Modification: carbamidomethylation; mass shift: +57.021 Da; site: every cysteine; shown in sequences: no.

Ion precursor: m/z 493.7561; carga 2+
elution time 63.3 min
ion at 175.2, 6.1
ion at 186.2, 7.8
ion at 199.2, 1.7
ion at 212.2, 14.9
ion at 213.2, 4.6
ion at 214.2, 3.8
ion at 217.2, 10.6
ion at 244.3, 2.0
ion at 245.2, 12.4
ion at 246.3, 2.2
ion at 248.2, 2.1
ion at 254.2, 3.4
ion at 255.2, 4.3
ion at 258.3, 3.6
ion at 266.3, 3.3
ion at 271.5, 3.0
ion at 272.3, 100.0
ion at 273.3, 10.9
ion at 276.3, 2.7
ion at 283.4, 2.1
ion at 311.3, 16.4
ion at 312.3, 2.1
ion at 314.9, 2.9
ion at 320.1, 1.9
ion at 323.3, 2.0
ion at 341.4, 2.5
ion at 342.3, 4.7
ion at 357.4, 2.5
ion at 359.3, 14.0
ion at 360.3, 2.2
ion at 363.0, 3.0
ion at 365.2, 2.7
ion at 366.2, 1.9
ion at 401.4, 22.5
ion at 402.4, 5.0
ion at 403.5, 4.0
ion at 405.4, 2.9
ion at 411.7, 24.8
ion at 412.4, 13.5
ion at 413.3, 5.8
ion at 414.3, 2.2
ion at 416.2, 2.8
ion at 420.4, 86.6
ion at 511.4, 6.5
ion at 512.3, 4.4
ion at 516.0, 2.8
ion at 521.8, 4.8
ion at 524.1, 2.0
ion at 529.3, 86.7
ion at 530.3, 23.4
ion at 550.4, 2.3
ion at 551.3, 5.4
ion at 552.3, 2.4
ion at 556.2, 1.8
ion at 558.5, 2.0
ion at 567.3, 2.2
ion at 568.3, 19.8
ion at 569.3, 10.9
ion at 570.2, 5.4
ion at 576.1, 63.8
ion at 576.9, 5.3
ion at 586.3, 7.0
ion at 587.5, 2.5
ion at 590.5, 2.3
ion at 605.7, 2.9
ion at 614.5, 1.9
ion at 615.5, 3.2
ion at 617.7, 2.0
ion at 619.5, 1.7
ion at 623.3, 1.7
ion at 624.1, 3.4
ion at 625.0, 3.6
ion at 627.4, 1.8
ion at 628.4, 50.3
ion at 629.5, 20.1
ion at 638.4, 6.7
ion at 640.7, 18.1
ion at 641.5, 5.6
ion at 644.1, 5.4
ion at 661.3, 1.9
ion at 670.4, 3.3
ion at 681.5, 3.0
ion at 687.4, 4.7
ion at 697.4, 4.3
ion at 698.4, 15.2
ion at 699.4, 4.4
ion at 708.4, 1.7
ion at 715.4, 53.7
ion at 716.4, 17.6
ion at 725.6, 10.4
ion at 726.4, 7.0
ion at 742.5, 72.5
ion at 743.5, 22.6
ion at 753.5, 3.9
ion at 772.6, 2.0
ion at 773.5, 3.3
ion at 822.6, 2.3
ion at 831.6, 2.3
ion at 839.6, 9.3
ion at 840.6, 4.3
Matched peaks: y2 = 272.3 | y4 = 529.3 | y7 2+ = 420.4 | y6 = 742.5 | b6 = 715.4 | y5 = 628.4 | y4 iso1 = 530.3 | y6 iso1 = 743.5 | y3 = 401.4 | y5 iso1 = 629.5 | b5-H2O = 568.3 | b6 iso1 = 716.4 | b6-NH3 = 698.4 | b3 = 359.3 | b2 = 245.2 | a2 = 217.2 | y7 = 839.6 | y4-H2O = 511.4 | y1 = 175.2 | y3 iso1 = 402.4 | b3-NH3 = 342.3 | b6-NH3 iso1 = 699.4 | b6-H2O = 697.4 | y2-NH3 = 255.2 | y7 iso1 = 840.6 | y2-H2O = 254.2 | b3 iso1 = 360.3
Ranked matches:
#1 FPNVQEPR 0.99
Formula: C44H67N13O13
Monoisotopic mass: 985.4981 Da
Precursor error: -0.5 ppm
Share of listed intensity explained: 64%
Backbone bonds with an ion: 7 of 7
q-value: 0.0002
Measured neutral mass: 985.498 Da
Residues the ladder does not order: none

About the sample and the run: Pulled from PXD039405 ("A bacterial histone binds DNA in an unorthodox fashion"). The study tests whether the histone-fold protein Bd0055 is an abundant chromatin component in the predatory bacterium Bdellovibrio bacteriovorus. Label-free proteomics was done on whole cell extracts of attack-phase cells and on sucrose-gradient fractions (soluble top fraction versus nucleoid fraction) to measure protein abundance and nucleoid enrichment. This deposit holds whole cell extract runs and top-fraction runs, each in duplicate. Digestion enzyme: trypsin. Fragmentation was done with CID. Fragments were measured at unit resolution, so match them within 0.5 m/z.